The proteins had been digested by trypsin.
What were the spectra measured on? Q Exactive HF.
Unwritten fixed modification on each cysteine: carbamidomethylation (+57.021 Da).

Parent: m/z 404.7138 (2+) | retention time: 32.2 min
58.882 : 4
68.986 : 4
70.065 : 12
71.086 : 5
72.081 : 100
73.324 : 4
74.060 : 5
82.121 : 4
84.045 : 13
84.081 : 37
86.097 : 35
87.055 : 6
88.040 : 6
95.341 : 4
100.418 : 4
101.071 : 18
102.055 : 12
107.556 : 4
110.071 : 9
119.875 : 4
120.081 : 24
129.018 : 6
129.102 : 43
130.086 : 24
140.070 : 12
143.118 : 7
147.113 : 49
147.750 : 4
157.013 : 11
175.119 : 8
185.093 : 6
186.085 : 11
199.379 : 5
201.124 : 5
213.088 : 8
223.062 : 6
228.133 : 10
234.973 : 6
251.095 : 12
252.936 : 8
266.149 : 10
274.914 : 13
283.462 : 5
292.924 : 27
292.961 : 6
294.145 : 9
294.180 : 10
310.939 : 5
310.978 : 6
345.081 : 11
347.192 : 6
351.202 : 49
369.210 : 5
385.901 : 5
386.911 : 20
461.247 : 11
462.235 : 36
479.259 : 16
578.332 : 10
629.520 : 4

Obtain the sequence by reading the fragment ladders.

Taking the precursor at m/z 404.7138 with its charge of 2+, we get a neutral mass of 807.413 Da.

Reading the y ions from the C-terminus, with water plus a proton (19.018) as the start:
y1 147.113: +128.095 = K
y2 294.180: +147.067 = F
y3 351.202: +57.022 = G
y4 479.259: +128.057 = Q
y5 578.332: +99.073 = V
Last y ion to MH+: 230.09 = possibly E + T

Sequence with mass gaps: [gap 230.09]VQGFK.

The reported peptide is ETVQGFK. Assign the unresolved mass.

Gap 230.09 -> ET (230.090)
The whole peptide comes to 807.413 Da, against 807.413 measured.

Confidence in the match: high
Explained peaks: 72.081 V immonium, 74.060 T immonium, 84.045 E-H2O immonium, 84.081 K-NH3 immonium, 101.071 Q immonium, 102.055 a_1, 120.081 F immonium, 129.102 y_1-H2O, 130.086 y_1-NH3, 147.113 y_1, 186.085 int. QG, 201.124 int. TV, 213.088 b_2-H2O, 228.133 int. VQ, 294.180 y_2, 351.202 y_3, 461.247 y_4-H2O, 462.235 y_4-NH3, 479.259 y_4, 578.332 y_5